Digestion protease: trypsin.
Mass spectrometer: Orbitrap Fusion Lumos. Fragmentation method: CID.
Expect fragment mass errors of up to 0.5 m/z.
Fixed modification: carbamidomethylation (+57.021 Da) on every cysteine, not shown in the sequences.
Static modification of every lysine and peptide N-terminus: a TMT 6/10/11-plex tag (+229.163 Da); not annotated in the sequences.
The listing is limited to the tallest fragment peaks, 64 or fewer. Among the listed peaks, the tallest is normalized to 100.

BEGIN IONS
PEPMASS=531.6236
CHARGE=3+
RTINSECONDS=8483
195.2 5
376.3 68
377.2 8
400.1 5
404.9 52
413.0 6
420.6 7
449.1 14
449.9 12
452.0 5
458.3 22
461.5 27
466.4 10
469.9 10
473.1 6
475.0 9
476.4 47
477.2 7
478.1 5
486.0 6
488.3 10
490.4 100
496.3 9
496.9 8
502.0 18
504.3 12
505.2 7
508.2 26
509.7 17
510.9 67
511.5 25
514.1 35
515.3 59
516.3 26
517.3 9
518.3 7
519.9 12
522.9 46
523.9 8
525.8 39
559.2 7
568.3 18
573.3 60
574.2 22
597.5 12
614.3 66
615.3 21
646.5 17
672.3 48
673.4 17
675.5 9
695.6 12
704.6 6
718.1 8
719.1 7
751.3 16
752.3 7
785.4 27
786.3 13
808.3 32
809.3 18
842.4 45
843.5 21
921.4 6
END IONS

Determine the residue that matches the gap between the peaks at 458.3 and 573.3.
The spacing comes out at 115.0. That corresponds to aspartate (D), residue mass 115.0.

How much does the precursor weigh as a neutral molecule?
The m/z less the proton mass (1.00728), all multiplied by 3, is 1591.849 Da.

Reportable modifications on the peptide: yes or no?
No, there is none to report.

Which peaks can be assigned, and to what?
y7^2+ at 376.3, y4 at 400.1, y8^2+ at 404.9, b2 at 458.3, y9^2+ at 461.5, b7^2+ at 490.4, y10^2+ at 510.9, y5 at 515.3, y5 M+1 at 516.3, precursor-18^3+ at 525.8, y11-18^2+ at 559.2, y11^2+ at 568.3, b3 at 573.3, b3 M+1 at 574.2, b9^2+ at 597.5, y6 at 614.3, y6 M+1 at 615.3, b4 at 672.3, b4 M+1 at 673.4, b10^2+ at 675.5, y7 at 751.3, b5 at 785.4, b5 M+1 at 786.3, y8 at 808.3, y8 M+1 at 809.3, b6 at 842.4, b6 M+1 at 843.5, y9 at 921.4

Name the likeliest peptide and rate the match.
LDDVLGHVDRGPA
Probability correct: 0.99
Alternatives: none

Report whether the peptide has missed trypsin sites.
The enzyme failed to cut after R10, giving a count of 1.